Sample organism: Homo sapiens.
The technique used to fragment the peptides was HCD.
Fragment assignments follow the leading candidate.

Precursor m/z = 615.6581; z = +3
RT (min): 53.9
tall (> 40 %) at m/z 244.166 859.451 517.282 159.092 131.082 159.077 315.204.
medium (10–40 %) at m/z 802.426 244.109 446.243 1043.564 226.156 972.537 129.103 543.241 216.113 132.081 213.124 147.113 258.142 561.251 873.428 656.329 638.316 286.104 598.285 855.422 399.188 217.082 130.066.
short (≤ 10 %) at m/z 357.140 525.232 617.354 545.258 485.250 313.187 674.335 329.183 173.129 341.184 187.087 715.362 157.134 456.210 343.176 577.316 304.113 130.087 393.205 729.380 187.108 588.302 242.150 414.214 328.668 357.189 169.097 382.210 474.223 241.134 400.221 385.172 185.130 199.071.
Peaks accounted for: 147.113 (y1), 244.166 (y2), 315.204 (y3), 446.243 (y4), 517.282 (y5), 802.426 (y7), 859.451 (y8), 972.537 (y9), 1043.564 (y10), 159.077 (b2), 258.142 (b3), 474.223 (b5), 561.251 (b6), 674.335 (b7), 873.428 (b9), 129.103 (y1-H2O), 130.087 (y1-NH3), 226.156 (y2-H2O), 393.205 (y7-NH3^2), 456.210 (b5-H2O), 543.241 (b6-H2O), 656.329 (b7-H2O), 855.422 (b9-H2O), 131.082 (a2), 157.134 (int. AL-CO), 169.097 (int. AP), 185.130 (int. AL), 187.108 (int. VS), 199.071 (int. SE-H2O), 216.113 (int. GW-CO), 217.082 (int. SE), 242.150 (int. IQ), 244.109 (int. GW), 286.104 (int. SES-H2O), 304.113 (int. SES), 313.187 (int. IQA), 329.183 (int. SIQ), 343.176 (int. GWV), 400.221 (int. SIQA), 414.214 (int. GWVA), 159.092 (imm W)
Top hit: SAVSESIQALGWVAMAPK, probability 99%
Monoisotopic mass: 1843.9502 Da
Precursor mass error: +1.2 ppm
Share of listed intensity explained: 81%
Species: Homo sapiens
Observed mass: 1843.952 Da